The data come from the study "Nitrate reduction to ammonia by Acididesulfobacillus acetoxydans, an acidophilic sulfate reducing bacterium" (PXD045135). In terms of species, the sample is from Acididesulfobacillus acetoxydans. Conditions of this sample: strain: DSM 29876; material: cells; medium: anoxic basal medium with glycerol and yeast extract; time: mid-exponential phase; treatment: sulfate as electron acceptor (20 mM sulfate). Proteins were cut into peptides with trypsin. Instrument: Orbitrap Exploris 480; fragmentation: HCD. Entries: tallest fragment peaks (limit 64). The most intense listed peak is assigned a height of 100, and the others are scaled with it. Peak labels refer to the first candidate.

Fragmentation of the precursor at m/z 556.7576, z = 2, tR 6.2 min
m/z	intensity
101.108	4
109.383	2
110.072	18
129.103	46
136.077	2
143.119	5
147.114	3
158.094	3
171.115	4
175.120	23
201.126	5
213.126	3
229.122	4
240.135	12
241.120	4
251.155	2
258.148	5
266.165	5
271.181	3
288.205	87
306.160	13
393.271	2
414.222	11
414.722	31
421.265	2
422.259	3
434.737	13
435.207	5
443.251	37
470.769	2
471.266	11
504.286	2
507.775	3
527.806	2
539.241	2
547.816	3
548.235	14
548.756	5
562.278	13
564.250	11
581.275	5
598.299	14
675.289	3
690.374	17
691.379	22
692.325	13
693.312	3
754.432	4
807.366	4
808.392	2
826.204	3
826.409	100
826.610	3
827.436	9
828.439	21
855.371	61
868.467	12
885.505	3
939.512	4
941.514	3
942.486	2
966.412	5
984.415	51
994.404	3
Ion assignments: 175.120 -> y1, 306.160 -> y2, 435.207 -> y3, 564.250 -> y4, 855.371 -> y6, 984.415 -> y7, 258.148 -> b2, 807.366 -> b6, 158.094 -> y1-NH3, 675.289 -> y5-NH3, 966.412 -> y7-H2O, 240.135 -> b2-H2O, 241.120 -> b2-NH3, 101.108 -> a1, 136.077 -> Imm-Y
Suggested sequence: KEYQEEMR (high, 99%)
Mods: none | Molecular formula: C46H73N13O17S | Precursor mass error: +3.4 ppm | Share of listed intensity explained: 26% | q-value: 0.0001 | Taxon: Acididesulfobacillus acetoxydans | Neutral mass: 1111.501 Da | Order taken from the database: Y3-Q4